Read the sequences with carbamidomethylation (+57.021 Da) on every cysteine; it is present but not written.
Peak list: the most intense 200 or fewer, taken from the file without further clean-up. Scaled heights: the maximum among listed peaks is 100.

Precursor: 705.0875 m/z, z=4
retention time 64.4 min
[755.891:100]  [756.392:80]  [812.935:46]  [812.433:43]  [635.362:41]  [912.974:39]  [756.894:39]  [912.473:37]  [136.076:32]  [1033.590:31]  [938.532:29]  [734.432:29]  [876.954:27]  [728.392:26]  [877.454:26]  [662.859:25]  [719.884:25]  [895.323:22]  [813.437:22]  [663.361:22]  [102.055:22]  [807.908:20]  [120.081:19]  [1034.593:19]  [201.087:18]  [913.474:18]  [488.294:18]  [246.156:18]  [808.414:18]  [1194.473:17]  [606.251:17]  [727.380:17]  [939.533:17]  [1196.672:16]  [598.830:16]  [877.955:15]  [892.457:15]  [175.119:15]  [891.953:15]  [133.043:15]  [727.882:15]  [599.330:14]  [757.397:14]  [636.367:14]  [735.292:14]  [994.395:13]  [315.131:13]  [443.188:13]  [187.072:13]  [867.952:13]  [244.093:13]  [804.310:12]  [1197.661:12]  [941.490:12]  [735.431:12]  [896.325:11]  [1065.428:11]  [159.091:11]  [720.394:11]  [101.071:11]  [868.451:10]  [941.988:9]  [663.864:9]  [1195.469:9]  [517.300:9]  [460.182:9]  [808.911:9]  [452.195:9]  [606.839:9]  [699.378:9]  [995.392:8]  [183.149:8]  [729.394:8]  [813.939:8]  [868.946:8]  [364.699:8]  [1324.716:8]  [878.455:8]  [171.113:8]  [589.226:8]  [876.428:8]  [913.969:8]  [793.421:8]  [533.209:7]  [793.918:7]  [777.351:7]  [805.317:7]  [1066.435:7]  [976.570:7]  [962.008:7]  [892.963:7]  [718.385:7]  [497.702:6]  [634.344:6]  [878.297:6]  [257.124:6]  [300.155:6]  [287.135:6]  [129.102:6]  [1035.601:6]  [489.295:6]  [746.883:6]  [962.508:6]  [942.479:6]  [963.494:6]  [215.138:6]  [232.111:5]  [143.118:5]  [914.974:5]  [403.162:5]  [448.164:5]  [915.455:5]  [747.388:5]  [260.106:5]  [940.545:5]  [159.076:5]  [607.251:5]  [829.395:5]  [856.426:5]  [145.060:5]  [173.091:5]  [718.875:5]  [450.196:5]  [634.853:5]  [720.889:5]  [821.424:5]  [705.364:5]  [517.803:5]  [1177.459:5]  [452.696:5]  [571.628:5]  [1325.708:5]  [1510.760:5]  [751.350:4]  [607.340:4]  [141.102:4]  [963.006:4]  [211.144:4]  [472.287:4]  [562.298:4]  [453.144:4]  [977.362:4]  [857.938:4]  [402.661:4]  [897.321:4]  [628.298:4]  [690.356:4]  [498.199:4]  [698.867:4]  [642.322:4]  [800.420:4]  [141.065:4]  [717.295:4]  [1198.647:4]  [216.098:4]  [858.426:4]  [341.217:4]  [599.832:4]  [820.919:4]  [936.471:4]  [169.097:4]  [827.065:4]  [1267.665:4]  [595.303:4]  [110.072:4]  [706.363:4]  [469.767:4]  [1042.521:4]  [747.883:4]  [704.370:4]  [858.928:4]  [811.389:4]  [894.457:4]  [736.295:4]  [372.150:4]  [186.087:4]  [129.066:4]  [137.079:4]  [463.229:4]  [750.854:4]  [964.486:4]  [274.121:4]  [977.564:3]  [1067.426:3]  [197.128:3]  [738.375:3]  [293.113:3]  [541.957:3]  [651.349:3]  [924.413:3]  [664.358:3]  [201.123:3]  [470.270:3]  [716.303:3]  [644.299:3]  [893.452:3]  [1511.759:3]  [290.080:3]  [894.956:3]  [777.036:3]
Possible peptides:
  ADQQYECVAEIGEGAYGKVFKARDL: good, 90%
PTMs: only the fixed ones | Elemental formula: C123H189N33O41S | Monoisotopic mass: 2816.3439 Da | From protein: Cyclin-dependent kinase 6 (CDK6, Q00534) | Residues: 9-33 | Protein's organism: Homo sapiens | Order not shown by the fragments: A1-D2, G14-A15, K18-L25
Peak labels: 976.570 is y8, 517.300 is y9²⁺, 1196.672 is y10, 598.830 is y10²⁺, 1324.716 is y12, 662.859 is y12²⁺, 727.380 is y13²⁺, 755.891 is y14²⁺, 812.433 is y15²⁺, 541.957 is y15³⁺, 876.954 is y16²⁺, 912.473 is y17²⁺, 962.008 is y18²⁺, 187.072 is b2, 315.131 is b3, 443.188 is b4, 606.251 is b5, 735.292 is b6, 895.323 is b7, 994.395 is b8, 1065.428 is b9, 1194.473 is b10, 718.385 is y13-H2O²⁺, 718.875 is y13-NH3²⁺, 746.883 is y14-H2O²⁺, 867.952 is y16-H2O²⁺, 589.226 is b5-NH3, 977.362 is b8-NH3, 1177.459 is b10-NH3, 159.076 is a2, 287.135 is a3, 129.066 is internal GA, 143.118 is internal VA-CO, 171.113 is internal VA, 173.091 is internal AE-CO, 201.087 is internal AE, 216.098 is internal DQ-CO, 232.111 is internal CV-CO, 244.093 is internal DQ, 257.124 is internal QQ, 260.106 is internal CV, 290.080 is internal EC, 293.113 is internal YE, 300.155 is internal VAE, 372.150 is internal DQQ, 453.144 is internal YEC, 460.182 is internal ECVA, 101.071 is immonium Q, 102.055 is immonium E, 120.081 is immonium F, 133.043 is immonium C(cam), 136.076 is immonium Y, 137.079 is immonium Y iso1, 517.803 is y9²⁺ iso1, 599.330 is y10²⁺ iso1, 599.832 is y10²⁺ iso2, 607.251 is b5 iso1, 663.361 is y12²⁺ iso1, 663.864 is y12²⁺ iso2, 727.882 is y13²⁺ iso1, 736.295 is b6 iso1, 747.388 is y14-H2O²⁺ iso1, 756.392 is y14²⁺ iso1, 756.894 is y14²⁺ iso2, 757.397 is y14²⁺ iso3, 812.935 is y15²⁺ iso1, 813.437 is y15²⁺ iso2, 813.939 is y15²⁺ iso3, 868.451 is y16-H2O²⁺ iso1, 868.946 is y16-H2O²⁺ iso2, 877.454 is y16²⁺ iso1, 877.955 is y16²⁺ iso2, 878.455 is y16²⁺ iso3, 896.325 is b7 iso1, 897.321 is b7 iso2, 912.974 is y17²⁺ iso1, 913.474 is y17²⁺ iso2, 913.969 is y17²⁺ iso3, 962.508 is y18²⁺ iso1, 963.006 is y18²⁺ iso2, 995.392 is b8 iso1, 1066.435 is b9 iso1, 1195.469 is b10 iso1, 1325.708 is y12 iso1

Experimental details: The sample was obtained from Homo sapiens. The sample: extract: K-GG peptide immunoprecipitation; dose: 10 mg protein input. Fragmentation used: HCD.